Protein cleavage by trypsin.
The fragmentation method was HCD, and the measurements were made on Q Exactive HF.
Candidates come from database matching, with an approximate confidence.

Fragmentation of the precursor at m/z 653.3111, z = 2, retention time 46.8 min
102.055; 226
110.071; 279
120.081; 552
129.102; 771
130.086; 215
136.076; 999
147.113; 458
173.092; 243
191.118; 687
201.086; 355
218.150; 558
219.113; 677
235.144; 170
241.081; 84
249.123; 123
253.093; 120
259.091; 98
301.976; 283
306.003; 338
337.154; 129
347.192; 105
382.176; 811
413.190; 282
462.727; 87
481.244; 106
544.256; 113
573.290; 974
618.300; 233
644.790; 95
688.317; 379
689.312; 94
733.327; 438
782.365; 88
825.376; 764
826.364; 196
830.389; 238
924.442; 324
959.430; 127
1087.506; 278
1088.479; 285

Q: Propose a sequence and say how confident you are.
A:
1. AFYVHDPEEAK - very high

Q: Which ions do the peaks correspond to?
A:
- immonium E, 102.06
- immonium H, 110.07
- immonium F, 120.08
- y1-H2O, 129.10
- y1-NH3, 130.09
- immonium Y, 136.08
- y1, 147.11
- EA-CO internal, 173.09
- a2, 191.12
- EA internal, 201.09
- y2, 218.15
- b2, 219.11
- EE-H2O internal, 241.08
- HD internal, 253.09
- EE internal, 259.09
- y3, 347.19
- b3, 382.18
- y7(2+), 413.19
- y8(2+), 462.73
- b4, 481.24
- y9(2+), 544.26
- y5, 573.29
- b5, 618.30
- parent-NH3(2+), 644.79
- y6, 688.32
- b6, 733.33
- y7, 825.38
- b7, 830.39
- y8, 924.44
- b8, 959.43
- y9, 1087.51
- b9, 1088.48

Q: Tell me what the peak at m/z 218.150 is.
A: The peak at m/z 218.150 comes from y2, that is, the last 2 residues (AK), charge 1+.

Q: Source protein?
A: Mitochondrial import receptor subunit TOM20-2 (TOM20-2, P82873), residues 90 to 100 (other genes whose proteins hold it: 2).

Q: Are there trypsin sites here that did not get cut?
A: No missed sites.

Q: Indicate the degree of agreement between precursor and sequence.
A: Referenced to the computed m/z of 653.3091, the error is +3.0 ppm.